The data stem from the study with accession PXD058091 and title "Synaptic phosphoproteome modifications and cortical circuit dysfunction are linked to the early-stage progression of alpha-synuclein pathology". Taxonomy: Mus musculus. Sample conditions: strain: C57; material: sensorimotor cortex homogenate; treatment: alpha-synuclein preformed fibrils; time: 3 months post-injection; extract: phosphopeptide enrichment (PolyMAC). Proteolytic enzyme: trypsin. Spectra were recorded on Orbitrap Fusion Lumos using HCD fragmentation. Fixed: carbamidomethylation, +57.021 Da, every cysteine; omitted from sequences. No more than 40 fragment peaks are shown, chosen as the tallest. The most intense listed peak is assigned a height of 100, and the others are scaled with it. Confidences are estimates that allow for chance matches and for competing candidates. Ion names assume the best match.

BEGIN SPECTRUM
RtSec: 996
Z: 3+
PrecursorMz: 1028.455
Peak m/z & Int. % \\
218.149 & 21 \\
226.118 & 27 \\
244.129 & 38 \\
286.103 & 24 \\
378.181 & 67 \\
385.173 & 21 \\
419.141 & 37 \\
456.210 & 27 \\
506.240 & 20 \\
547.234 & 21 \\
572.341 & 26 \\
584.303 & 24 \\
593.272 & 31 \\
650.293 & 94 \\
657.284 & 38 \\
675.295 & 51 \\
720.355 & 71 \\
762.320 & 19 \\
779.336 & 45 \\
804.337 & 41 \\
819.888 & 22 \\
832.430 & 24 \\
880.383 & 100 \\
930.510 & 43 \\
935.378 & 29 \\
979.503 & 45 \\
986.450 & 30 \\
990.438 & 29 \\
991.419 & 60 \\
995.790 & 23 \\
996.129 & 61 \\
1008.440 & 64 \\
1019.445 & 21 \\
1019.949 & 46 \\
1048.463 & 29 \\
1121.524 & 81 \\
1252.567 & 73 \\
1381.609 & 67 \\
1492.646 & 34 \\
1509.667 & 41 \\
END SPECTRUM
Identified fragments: 720.36 is y6, 986.45 is y8 +HE, 995.79 is prec-98(3+), 996.13 is prec-98(3+) iso1
Top hit: S(ph)ASQERSLDEGVSVEGEKEHEPHSSHR (40%) or SAS(ph)QERSLDEGVSVEGEKEHEPHSSHR (10%) or SASQERS(ph)LDEGVSVEGEKEHEPHSSHR (10%)
Positional isomers that this scan does not fully resolve.